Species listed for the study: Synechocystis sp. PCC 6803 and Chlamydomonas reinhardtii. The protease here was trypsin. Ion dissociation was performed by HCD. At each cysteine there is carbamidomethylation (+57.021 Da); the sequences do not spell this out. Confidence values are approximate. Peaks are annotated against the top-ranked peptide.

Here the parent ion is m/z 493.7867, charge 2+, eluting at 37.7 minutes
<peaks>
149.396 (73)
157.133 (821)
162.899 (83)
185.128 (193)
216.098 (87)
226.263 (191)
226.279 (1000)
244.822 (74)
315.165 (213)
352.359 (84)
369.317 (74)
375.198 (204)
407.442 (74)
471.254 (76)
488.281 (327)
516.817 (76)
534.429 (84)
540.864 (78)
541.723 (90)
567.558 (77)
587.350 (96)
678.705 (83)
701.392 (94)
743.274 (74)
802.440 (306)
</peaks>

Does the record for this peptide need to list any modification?
No, there is none to report.

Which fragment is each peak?
a2: 157.13
y4: 488.28
y7: 802.44
internal TNV: 315.17
y3: 375.20
b2: 185.13
y5: 587.35
y6: 701.39
internal TN: 216.10
y4-17: 471.25

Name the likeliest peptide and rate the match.
AITNVINNK
Estimated confidence: firm
Competing matches: nothing close